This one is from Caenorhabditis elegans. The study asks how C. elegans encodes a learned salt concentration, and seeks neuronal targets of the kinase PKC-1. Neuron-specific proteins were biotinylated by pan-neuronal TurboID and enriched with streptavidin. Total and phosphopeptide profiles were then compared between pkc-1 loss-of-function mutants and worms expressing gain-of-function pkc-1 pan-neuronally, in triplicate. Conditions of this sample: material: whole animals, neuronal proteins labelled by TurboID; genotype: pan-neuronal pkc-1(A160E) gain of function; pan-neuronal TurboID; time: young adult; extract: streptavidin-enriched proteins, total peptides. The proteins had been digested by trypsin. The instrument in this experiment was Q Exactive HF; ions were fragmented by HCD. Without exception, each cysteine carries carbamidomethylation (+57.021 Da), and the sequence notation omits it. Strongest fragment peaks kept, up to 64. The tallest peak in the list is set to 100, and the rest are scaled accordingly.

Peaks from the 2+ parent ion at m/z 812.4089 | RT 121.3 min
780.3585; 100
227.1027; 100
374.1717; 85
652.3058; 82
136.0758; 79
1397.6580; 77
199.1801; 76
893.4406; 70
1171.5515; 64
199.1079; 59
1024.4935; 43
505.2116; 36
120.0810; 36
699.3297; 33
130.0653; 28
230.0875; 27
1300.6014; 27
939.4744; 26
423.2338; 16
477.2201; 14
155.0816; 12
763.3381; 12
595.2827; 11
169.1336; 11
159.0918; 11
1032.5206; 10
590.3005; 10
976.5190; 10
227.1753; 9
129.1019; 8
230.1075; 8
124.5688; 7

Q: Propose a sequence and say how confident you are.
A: {"IIPEFMIQGGDFTR": "90%"}

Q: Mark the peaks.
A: imm F at 120.0810 | PE-CO internal at 199.1079 | a2 at 199.1801 | PE internal at 227.1027 | b2 at 227.1753 | PEF internal at 374.1717 | y3 at 423.2338 | PEFM internal at 505.2116 | y5 at 595.2827 | y6 at 652.3058 | y12++ at 699.3297 | y7-NH3 at 763.3381 | y7 at 780.3585 | y8 at 893.4406 | y9 at 1024.4935 | y10 at 1171.5515 | y11 at 1300.6014 | y12 at 1397.6580

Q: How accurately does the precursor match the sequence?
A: m/z calculated: 812.4136. Resulting error: -5.8 ppm.